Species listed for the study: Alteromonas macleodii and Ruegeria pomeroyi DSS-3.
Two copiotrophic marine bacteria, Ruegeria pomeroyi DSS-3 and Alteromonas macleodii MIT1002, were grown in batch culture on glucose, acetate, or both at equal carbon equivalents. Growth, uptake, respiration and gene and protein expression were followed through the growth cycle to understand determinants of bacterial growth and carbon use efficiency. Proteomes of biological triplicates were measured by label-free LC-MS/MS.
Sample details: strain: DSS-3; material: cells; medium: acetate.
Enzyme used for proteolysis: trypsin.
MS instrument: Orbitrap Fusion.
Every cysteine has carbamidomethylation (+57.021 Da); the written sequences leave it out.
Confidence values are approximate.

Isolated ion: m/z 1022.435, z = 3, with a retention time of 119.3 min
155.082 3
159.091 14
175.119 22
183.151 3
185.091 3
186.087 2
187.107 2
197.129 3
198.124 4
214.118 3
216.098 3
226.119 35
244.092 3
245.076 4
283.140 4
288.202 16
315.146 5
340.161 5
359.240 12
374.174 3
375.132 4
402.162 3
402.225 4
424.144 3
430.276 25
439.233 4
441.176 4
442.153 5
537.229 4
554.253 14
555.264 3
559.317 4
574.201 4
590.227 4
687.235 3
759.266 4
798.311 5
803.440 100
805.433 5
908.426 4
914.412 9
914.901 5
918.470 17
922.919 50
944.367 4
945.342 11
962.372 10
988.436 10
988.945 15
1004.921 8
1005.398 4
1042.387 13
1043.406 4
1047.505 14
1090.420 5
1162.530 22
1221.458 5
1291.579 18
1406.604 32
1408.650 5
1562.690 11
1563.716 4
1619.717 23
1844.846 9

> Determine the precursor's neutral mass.
It comes to 3064.283 Da, via (m/z − 1.00728) × 3.

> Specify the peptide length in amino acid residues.
Number of residues: 27.

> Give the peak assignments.
175.119 -> y1; 288.202 -> y2; 359.240 -> y3; 430.276 -> y4; 559.317 -> y5; 803.440 -> y7; 402.225 -> y7++; 918.470 -> y8; 1047.505 -> y9; 1162.530 -> y10; 1291.579 -> y11; 1406.604 -> y12; 1562.690 -> y14; 1619.717 -> y15; 1844.846 -> y17; 922.919 -> y17++; 988.436 -> y18++; 375.132 -> b3; 590.227 -> b5; 962.372 -> b8; 1090.420 -> b9; 1221.458 -> b10; 914.412 -> y17-NH3++; 687.235 -> b6-H2O; 759.266 -> b7-NH3; 944.367 -> b8-H2O; 945.342 -> b8-NH3; 186.087 -> int QG; 198.124 -> int PQ-CO; 214.118 -> int GGV; 216.098 -> int NT; 226.119 -> int PQ; 244.092 -> int DQ; 245.076 -> int DE; 283.140 -> int PQG; 315.146 -> int WQ; 340.161 -> int PQGG; 402.162 -> int NTDA; 554.253 -> int PQGGVD; 159.091 -> imm W; 988.945 -> y18++ M+1

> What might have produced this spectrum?
MDQNTDAWQMPQGGVDEDEDPFEAALR [firm, 99%]

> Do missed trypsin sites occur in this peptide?
It has none.

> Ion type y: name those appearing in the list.
y1, y2, y3, y4, y5, y7, y8, y9, y10, y11, y12, y14, y15, y17 and y18.